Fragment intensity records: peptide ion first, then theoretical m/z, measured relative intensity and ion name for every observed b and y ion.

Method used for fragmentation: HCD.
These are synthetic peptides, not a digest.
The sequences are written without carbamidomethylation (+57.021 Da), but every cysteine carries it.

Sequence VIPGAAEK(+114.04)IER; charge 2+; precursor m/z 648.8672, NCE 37
175.1190,20.00 y1
213.1598,31.01 b2
304.1616,10.00 y2
394.7167,1.00 y5^2
417.2456,11.00 y3
430.2352,3.00 y6^2
465.7538,3.00 y7^2
494.2645,5.00 y8^2
542.7909,81.01 y9^2
659.3835,27.00 y4
788.4261,29.00 y5
859.4632,40.99 y6
930.5003,36.01 y7
987.5218,100.00 y8
1084.5746,83.98 y9

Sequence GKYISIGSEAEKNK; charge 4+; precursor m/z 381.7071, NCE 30
147.1128,37.99 y1
186.1237,64.01 b2
259.6503,4.00 y4^2
261.1557,62.99 y2
295.1689,13.00 y5^2
349.1870,18.01 b3
359.6901,17.00 y6^2
389.2507,32.01 y3
403.2061,33.01 y7^2
431.7169,100.00 y8^2
462.2711,7.00 b4
488.2589,32.01 y9^2
518.2933,37.01 y4
531.7749,33.01 y10^2
549.3031,33.01 b5
589.3304,70.02 y5
718.3730,28.00 y6
805.4050,15.00 y7
862.4265,58.98 y8
975.5106,7.00 y9
1062.5426,6.00 y10

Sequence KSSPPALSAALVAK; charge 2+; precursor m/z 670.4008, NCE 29
147.1128,15.00 y1
216.1343,12.00 b2
218.1499,31.01 y2
303.1663,18.01 b3
317.2183,11.00 y3
400.2191,3.00 b4
420.2347,3.00 b9^2
430.3024,3.00 y4
455.7533,13.00 b10^2
470.7949,10.00 y10^2
501.3395,2.00 y5
512.2953,9.00 b11^2
519.3213,100.00 y11^2
561.8295,4.00 b12^2
562.8373,11.00 y12^2
568.3090,3.00 b6
572.3766,3.00 y6
597.3481,1.00 b13^2
659.4086,10.00 y7
681.3930,4.00 b7
772.4927,6.00 y8
843.5298,4.00 y9
910.4993,13.00 b10
940.5826,33.01 y10
1023.5833,18.01 b11
1037.6354,42.99 y11
1122.6517,15.00 b12
1124.6674,20.00 y12
1193.6888,10.00 b13
1211.6995,26.00 y13

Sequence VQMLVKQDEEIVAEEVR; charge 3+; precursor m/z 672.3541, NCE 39
175.1190,56.01 y1
228.1343,83.01 b2
274.1874,64.99 y2
359.1747,28.00 b3
403.2299,24.00 y3
472.2588,15.00 b4
532.2725,29.00 y4
571.3272,5.00 b5
603.3097,100.00 y5
702.3781,83.98 y6
722.8676,4.00 y12^2
772.4017,3.00 y13^2
815.4622,32.01 y7
944.5048,22.00 y8
1071.5503,3.00 b9
1073.5474,18.01 y9
1188.5742,24.00 y10
1200.5929,3.00 b10
1316.6328,18.99 y11
1444.7278,9.00 y12

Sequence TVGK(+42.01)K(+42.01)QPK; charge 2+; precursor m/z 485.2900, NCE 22
201.1234,42.99 b2
244.1656,8.00 y2
258.1448,2.00 b3
372.2242,3.00 y3
385.2320,37.01 y6^2
428.2504,5.00 b4
434.7662,8.00 y7^2
542.3297,12.00 y4
598.3559,2.00 b5
712.4352,3.00 y5
726.4145,4.00 b6
769.4567,100.00 y6

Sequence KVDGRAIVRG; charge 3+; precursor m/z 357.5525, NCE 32
232.1404,2.00 y2
314.1823,2.00 b6^2
331.2088,6.00 y3
336.2192,10.00 y6^2
364.7299,100.00 y7^2
422.2434,36.01 y8^2
444.2929,7.00 y4
471.7776,66.99 y9^2
515.3300,18.99 y5

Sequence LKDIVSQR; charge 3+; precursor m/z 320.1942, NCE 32
175.1190,54.98 y1
195.6084,2.00 y3^2
242.1863,11.00 b2
303.1775,16.00 y2
357.2133,28.00 b3
390.2096,100.00 y3
470.2973,6.00 b4
489.2780,6.00 y4
602.3621,4.00 y5
717.3890,5.00 y6

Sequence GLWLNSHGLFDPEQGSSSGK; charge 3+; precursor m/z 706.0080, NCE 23
171.1128,11.00 b2
204.1343,2.00 y2
291.1663,2.00 y3
325.6588,3.00 y7^2
357.1921,23.00 b3
378.1983,2.00 y4
438.7065,100.00 y9^2
465.2303,3.00 y5
470.2762,8.00 b4
489.7614,5.00 b9^2
496.2200,22.00 y10^2
522.2518,25.00 y6
563.2957,5.00 b10^2
569.7542,7.00 y11^2
584.3191,2.00 b5
620.8091,18.99 b11^2
650.3104,21.00 y7
669.3355,2.00 b12^2
723.3364,4.00 y14^2
733.8568,6.00 b13^2
766.8524,8.00 y15^2
779.3530,8.00 y8
797.8860,5.00 b14^2
808.4100,5.00 b7
823.8739,39.99 y16^2
826.3968,2.00 b15^2
869.9128,2.00 b16^2
876.4058,62.01 y9
880.4159,50.98 y17^2
973.4556,64.99 y18^2
978.5156,16.00 b9
991.4327,17.00 y10
1125.5840,12.00 b10
1138.5011,8.00 y11
1240.6110,29.00 b11
1466.7063,2.00 b13